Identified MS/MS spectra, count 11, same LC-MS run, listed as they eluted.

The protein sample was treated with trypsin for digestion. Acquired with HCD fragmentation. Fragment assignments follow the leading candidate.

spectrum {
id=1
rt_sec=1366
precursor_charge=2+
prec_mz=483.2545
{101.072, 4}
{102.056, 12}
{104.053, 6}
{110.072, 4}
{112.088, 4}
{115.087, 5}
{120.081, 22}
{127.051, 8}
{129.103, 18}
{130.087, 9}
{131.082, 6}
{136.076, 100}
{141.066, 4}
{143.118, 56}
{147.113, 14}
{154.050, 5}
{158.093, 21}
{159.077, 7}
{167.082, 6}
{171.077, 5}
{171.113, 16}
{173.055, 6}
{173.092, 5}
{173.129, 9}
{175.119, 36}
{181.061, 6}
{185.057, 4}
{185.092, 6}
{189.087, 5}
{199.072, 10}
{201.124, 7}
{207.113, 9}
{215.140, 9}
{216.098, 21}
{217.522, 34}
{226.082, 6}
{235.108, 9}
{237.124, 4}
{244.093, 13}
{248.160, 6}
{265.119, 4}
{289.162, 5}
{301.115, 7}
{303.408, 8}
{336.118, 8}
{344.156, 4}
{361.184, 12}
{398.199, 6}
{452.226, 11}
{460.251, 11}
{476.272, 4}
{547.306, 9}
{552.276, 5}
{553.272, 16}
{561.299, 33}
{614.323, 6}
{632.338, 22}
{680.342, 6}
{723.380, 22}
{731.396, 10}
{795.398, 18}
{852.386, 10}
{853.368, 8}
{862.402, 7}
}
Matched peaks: 147.11 = y1 +K | 248.16 = y2 +T | 476.27 = y4 +DI | 547.31 = y5 +A | 795.40 = y7 +TM[Oxidation] | 398.20 = y7^2+ | 171.11 = b2 +AV | 129.10 = y1-H2O | 130.09 = y1-NH3 | 731.40 = y7-CH4SO | 143.12 = a2 | 104.05 = immonium M
Likeliest peptide: AVTM[Oxidation]ADITK
Certainty: 0.99
Calculated monoisotopic mass: 964.4899 Da
Precursor error: +4.7 ppm
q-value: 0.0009

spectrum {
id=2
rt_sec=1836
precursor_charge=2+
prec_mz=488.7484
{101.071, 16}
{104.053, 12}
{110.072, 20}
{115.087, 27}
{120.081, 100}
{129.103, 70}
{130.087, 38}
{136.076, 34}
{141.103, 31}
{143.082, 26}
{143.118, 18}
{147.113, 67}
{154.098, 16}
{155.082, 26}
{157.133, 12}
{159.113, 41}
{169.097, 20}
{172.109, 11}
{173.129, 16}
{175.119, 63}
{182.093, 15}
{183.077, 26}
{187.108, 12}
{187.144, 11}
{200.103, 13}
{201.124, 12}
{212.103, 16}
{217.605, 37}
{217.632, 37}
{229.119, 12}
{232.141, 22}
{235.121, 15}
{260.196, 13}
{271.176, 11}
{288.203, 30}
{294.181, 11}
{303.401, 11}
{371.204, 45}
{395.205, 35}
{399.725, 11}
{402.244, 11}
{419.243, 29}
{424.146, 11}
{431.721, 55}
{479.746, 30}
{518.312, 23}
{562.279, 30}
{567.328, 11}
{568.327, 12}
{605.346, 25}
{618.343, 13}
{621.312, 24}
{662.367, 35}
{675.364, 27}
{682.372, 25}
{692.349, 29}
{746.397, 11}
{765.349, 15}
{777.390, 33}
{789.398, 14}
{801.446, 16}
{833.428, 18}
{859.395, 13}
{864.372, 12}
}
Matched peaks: 175.12 = y1 +R | 288.20 = y2 +L | 419.24 = y3 +M | 518.31 = y4 +V | 605.35 = y5 +S | 662.37 = y6 +G | 777.39 = y7 +D | 200.10 = b2 +QA | 271.18 = y2-NH3 | 182.09 = b2-H2O | 183.08 = b2-NH3 | 101.07 = a1 | 172.11 = a2 | 479.75 = precursor-H2O^2+ | 104.05 = immonium M
Likeliest peptide: QADGSVMLR
Certainty: 0.99
Calculated monoisotopic mass: 975.4808 Da
Precursor error: +1.5 ppm
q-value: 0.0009

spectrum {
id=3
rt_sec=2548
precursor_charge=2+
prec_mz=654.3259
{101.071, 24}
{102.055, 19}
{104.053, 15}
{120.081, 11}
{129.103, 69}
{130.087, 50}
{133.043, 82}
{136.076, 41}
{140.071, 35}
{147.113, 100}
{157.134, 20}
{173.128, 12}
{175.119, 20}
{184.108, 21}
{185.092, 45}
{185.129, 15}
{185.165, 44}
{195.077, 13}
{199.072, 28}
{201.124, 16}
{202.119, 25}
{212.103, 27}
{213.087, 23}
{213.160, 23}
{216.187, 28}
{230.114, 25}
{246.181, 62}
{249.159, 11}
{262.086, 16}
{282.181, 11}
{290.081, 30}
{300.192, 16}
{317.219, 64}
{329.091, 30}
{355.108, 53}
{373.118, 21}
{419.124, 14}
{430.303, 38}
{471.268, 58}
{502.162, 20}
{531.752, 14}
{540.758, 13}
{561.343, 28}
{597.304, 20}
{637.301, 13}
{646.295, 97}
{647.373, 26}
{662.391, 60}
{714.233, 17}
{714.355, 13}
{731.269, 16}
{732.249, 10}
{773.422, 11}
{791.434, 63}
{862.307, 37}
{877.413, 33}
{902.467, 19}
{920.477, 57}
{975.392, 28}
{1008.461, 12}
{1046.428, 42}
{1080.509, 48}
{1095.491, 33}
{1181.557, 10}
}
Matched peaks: 175.12 = y1 +R | 471.27 = y4 +PAQ | 714.36 = y6 +QD | 877.41 = y7 +Y | 1008.46 = y8 +M | 1095.49 = y9 +S | 213.16 = b2 +VL | 300.19 = b3 +S | 282.18 = b3-H2O | 185.17 = a2 | 101.07 = immonium Q | 104.05 = immonium M | 136.08 = immonium Y
Likeliest peptide: VLSMYQDPAQR
Certainty: 0.99
Calculated monoisotopic mass: 1306.6340 Da
Precursor error: +2.5 ppm
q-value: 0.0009
Looks chimeric with: QTC[Carbamidomethyl]EETMLAVK (2+), giving 147.11 = y1 | 230.11 = b2 | 246.18 = y2 | 317.22 = y3 | 430.30 = y4 | 561.34 = y5 | 662.39 = y6 | 791.43 = y7 | 920.48 = y8 | 1080.51 = y9 | 1181.56 = y10

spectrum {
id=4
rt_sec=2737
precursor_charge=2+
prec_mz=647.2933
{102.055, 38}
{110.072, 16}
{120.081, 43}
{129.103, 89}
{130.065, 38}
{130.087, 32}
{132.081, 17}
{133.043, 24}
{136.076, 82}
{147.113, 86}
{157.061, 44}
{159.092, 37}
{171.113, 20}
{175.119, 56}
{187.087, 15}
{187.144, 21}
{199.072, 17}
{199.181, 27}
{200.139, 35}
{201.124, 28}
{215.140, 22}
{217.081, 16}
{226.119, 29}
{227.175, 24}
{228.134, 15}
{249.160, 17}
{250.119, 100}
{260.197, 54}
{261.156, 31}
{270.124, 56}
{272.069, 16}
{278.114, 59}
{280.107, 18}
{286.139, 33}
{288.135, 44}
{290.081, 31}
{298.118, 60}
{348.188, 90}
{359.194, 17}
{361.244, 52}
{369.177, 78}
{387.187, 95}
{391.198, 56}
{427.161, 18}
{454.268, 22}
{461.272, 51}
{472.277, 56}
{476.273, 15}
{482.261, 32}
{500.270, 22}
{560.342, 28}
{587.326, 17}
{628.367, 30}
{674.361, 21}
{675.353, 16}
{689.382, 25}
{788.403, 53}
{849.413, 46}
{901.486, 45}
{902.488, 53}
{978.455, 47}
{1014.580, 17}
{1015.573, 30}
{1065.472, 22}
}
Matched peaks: 147.11 = y1 +K | 261.16 = y2 +N | 348.19 = y3 +S | 461.27 = y4 +I | 560.34 = y5 +V | 689.38 = y6 +E | 849.41 = y7 +C[Carbamidomethyl] | 978.46 = y8 +E | 129.10 = y1-H2O | 130.09 = y1-NH3 | 298.12 = b2-H2O | 427.16 = b3-H2O | 102.06 = a1 | 288.14 = a2 | 133.04 = immonium C(cam) | 159.09 = immonium W
Likeliest peptide: EWEC[Carbamidomethyl]EVISNK
Certainty: 0.99
Calculated monoisotopic mass: 1292.5707 Da
Precursor error: +1.0 ppm
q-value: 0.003

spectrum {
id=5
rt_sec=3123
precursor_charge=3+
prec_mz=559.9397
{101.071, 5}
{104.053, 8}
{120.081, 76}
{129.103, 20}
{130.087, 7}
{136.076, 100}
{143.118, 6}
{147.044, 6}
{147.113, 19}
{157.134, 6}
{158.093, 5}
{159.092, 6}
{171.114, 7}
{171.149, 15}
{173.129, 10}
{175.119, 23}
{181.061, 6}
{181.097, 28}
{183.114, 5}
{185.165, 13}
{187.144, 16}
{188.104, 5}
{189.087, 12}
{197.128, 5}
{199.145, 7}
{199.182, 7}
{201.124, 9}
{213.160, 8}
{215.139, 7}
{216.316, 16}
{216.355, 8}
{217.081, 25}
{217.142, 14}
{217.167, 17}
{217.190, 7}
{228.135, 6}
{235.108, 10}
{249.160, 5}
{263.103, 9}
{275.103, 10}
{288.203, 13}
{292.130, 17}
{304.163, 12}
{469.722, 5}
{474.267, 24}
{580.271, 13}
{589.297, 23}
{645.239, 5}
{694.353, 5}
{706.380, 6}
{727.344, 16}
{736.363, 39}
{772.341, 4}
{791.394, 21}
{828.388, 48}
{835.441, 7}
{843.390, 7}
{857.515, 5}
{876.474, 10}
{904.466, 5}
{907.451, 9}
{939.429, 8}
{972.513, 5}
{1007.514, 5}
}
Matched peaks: 175.12 = y1 +R | 288.20 = y2 +L | 474.27 = y4 +GE | 589.30 = y5 +D | 736.36 = y6 +F | 835.44 = y7 +V | 199.15 = b2 +VV | 772.34 = b7 | 158.09 = y1-NH3 | 171.15 = a2 | 101.07 = immonium Q | 120.08 = immonium F
Likeliest peptide: VVNC[Carbamidomethyl]QGNAVFDGELR
Certainty: 0.99
Calculated monoisotopic mass: 1676.7941 Da
Precursor error: +1.9 ppm
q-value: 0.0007

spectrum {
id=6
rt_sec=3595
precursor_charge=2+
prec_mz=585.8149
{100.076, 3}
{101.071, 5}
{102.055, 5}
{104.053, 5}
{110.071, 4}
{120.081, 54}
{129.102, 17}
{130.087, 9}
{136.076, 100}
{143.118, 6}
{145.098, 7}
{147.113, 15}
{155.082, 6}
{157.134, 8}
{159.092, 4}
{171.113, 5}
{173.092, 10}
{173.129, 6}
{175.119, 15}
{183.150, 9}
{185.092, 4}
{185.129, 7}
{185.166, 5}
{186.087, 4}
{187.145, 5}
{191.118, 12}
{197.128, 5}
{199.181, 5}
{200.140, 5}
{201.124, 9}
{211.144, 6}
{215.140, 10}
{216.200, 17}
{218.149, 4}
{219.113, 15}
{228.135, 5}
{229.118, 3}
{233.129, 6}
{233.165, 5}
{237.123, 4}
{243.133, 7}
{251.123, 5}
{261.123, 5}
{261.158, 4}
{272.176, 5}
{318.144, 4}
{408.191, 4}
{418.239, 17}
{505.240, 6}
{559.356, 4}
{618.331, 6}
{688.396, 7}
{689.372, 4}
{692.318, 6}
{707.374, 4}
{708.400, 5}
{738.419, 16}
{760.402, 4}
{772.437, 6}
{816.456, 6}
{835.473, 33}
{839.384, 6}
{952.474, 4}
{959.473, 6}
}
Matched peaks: 147.11 = y1 +K | 218.15 = y2 +A | 738.42 = y6 | 835.47 = y7 +P | 418.24 = y7^2+ | 173.09 = b2 +AT | 129.10 = y1-H2O | 130.09 = y1-NH3 | 200.14 = y2-H2O | 201.12 = y2-NH3 | 155.08 = b2-H2O | 318.14 = b3-H2O | 145.10 = a2 | 157.13 = internal IA-CO | 185.13 = internal IA | 233.13 = internal YP-CO | 233.17 = internal FI-CO | 261.12 = internal YP | 261.16 = internal FI | 408.19 = internal PYF | 618.33 = internal PPYFI | 120.08 = immonium F | 136.08 = immonium Y
Likeliest peptide: ATYPPYFIAK
Certainty: 0.99
Calculated monoisotopic mass: 1169.6121 Da
Precursor error: +2.7 ppm
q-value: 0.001

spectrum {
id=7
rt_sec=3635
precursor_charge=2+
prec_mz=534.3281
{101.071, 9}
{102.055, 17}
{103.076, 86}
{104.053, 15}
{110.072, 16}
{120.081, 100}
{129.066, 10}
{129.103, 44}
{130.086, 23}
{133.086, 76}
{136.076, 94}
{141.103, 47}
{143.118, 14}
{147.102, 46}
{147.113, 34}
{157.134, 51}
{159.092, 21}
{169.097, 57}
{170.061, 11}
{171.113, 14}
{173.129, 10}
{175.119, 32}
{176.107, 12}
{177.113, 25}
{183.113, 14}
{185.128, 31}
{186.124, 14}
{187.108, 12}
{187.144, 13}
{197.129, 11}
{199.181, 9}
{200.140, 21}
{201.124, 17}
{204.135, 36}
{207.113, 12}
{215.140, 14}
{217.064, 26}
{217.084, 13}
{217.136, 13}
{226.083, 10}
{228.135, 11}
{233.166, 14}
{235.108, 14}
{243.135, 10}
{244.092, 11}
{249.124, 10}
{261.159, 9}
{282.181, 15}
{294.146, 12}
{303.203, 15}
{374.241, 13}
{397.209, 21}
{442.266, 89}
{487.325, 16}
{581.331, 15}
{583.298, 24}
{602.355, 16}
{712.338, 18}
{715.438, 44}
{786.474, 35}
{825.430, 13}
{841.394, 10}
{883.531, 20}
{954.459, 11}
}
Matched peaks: 147.11 = y1 +K | 204.14 = y2 +G | 303.20 = y3 +V | 374.24 = y4 +A | 487.33 = y5 +I | 602.36 = y6 +D | 715.44 = y7 +L | 786.47 = y8 +A | 883.53 = y9 +P | 442.27 = y9^2+ | 185.13 = b2 +IA | 282.18 = b3 +P | 581.33 = b6 +ALD | 129.10 = y1-H2O | 130.09 = y1-NH3 | 186.12 = y2-H2O | 187.11 = y2-NH3 | 157.13 = a2 | 228.14 = internal AVG | 397.21 = internal PALD
Likeliest peptide: IAPALDIAVGK
Certainty: 0.99
Calculated monoisotopic mass: 1066.6386 Da
Precursor error: +2.8 ppm
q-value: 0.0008

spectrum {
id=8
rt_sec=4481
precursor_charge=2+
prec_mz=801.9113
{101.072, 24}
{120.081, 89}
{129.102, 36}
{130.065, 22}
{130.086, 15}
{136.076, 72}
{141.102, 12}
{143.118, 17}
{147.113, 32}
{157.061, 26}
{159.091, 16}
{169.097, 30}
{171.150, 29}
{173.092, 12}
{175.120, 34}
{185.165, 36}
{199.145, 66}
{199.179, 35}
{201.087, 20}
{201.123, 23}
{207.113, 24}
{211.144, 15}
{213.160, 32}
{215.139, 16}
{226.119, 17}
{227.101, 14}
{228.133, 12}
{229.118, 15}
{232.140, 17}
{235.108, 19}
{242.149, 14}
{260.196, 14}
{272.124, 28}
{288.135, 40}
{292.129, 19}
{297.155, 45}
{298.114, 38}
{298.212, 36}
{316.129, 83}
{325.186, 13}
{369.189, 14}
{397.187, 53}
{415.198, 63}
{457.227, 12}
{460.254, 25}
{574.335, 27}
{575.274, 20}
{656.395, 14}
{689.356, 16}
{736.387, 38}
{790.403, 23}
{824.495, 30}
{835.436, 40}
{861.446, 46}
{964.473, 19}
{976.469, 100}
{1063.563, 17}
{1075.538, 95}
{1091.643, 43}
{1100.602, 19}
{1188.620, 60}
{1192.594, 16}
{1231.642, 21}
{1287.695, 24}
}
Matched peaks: 175.12 = y1 +R | 232.14 = y2 +G | 574.34 = y5 +QTL | 689.36 = y6 +D | 790.40 = y7 +T | 861.45 = y8 +A | 976.47 = y9 +D | 1075.54 = y10 +V | 1188.62 = y11 +I | 1287.70 = y12 +V | 316.13 = b2 +EW | 415.20 = b3 +V | 298.11 = b2-H2O | 397.19 = b3-H2O | 288.14 = a2 | 101.07 = immonium Q | 159.09 = immonium W
Likeliest peptide: EWVIVDATDQTLGR
Certainty: 0.99
Calculated monoisotopic mass: 1601.8049 Da
Precursor error: +1.9 ppm
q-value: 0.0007

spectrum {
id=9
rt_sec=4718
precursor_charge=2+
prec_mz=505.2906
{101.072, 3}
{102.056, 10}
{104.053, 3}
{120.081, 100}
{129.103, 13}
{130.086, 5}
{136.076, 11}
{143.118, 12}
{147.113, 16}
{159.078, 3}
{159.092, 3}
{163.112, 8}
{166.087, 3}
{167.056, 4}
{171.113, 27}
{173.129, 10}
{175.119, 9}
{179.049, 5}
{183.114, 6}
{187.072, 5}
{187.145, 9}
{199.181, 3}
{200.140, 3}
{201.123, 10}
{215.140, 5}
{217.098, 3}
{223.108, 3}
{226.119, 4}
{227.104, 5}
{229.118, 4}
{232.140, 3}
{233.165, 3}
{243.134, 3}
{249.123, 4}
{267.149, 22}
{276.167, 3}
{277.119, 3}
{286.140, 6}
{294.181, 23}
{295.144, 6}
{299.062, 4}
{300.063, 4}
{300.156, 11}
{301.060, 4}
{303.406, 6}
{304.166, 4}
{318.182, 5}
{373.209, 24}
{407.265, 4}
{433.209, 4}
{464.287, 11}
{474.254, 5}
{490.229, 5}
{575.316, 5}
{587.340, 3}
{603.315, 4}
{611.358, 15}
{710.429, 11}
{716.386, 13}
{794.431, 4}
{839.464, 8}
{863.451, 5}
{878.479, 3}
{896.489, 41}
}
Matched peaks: 147.11 = y1 +K | 294.18 = y2 +F | 407.27 = y3 +I | 464.29 = y4 +G | 611.36 = y5 +F | 710.43 = y6 +V | 839.46 = y7 +E | 896.49 = y8 +G | 171.11 = b2 +IG | 300.16 = b3 +E | 603.32 = b6 +VFG | 129.10 = y1-H2O | 130.09 = y1-NH3 | 878.48 = y8-H2O | 143.12 = a2 | 575.32 = a6 | 159.08 = internal GE-CO | 187.07 = internal GE | 201.12 = internal EV-CO | 229.12 = internal EV | 286.14 = internal GEV | 304.17 = internal VFG | 318.18 = internal FGI | 433.21 = internal GEVF | 102.06 = immonium E | 120.08 = immonium F
Likeliest peptide: IGEVFGIFK
Certainty: 0.99
Calculated monoisotopic mass: 1008.5644 Da
Precursor error: +2.2 ppm
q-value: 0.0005
Looks chimeric with: FFEITPEK (2+), giving 295.14 = b2 | 373.21 = y3 | 474.25 = y4 | 587.34 = y5 | 716.39 = y6 | 863.45 = y7

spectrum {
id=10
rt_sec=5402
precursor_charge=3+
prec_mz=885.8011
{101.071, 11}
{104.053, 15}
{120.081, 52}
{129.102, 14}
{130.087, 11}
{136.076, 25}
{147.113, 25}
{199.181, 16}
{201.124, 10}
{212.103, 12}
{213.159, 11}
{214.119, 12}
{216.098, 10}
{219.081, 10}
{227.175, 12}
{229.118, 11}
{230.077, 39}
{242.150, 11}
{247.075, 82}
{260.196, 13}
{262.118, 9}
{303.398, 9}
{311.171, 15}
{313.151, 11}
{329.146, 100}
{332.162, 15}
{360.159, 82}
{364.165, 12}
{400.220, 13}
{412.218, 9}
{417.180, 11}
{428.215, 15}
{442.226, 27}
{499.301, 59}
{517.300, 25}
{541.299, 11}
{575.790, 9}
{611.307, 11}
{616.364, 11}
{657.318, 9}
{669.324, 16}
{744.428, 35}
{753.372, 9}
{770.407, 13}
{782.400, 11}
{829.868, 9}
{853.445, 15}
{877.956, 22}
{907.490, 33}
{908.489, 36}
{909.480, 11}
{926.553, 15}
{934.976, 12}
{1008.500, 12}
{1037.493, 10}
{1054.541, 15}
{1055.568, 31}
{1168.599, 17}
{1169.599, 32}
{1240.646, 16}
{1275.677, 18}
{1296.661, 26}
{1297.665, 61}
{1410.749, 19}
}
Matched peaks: 147.11 = y1 +K | 260.20 = y2 +L | 877.96 = y17^2+ | 934.98 = y18^2+ +N | 1008.50 = y19^2+ +F | 214.12 = b2 +VN | 329.15 = b3 +D | 428.22 = b4 +V | 541.30 = b5 +L | 129.10 = y1-H2O | 130.09 = y1-NH3 | 770.41 = b7-NH3 | 400.22 = a4 | 311.17 = internal PNV | 120.08 = immonium F | 136.08 = immonium Y
Likeliest peptide: VNDVLVFNPNVAYDGHAAELGSLLK
Certainty: 0.90
Calculated monoisotopic mass: 2654.3704 Da
Precursor error: +4.2 ppm
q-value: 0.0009

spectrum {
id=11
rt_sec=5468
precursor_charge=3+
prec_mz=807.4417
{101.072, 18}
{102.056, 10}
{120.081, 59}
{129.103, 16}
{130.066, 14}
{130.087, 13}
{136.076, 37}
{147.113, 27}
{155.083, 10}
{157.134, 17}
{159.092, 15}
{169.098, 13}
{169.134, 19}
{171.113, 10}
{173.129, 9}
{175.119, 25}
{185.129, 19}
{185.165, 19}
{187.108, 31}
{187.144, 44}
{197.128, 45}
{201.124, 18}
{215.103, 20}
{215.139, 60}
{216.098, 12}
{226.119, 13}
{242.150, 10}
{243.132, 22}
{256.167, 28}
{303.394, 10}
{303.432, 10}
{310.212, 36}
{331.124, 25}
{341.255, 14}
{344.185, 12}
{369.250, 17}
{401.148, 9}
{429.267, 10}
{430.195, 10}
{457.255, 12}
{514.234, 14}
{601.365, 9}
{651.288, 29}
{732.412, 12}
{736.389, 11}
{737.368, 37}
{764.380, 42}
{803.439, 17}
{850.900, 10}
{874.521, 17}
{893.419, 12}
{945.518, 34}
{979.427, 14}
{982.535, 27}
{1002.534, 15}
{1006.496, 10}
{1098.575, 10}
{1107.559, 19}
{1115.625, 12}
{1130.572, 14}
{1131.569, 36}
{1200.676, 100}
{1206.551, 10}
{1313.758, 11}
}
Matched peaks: 175.12 = y1 +R | 874.52 = y7 | 1200.68 = y11 | 1313.76 = y12 +I | 982.54 = y18^2+ | 215.14 = b2 +IT | 1107.56 = b10 | 197.13 = b2-H2O | 310.21 = b3-H2O | 187.14 = a2 | 226.12 = internal PAG | 344.19 = internal TLE | 401.15 = internal PGDM | 514.23 = internal PGDMI | 102.06 = immonium E | 136.08 = immonium Y
Likeliest peptide: ITLEPGDMIHIPAGTPLYIVNR
Certainty: 0.90
Calculated monoisotopic mass: 2419.2934 Da
Precursor error: +4.1 ppm
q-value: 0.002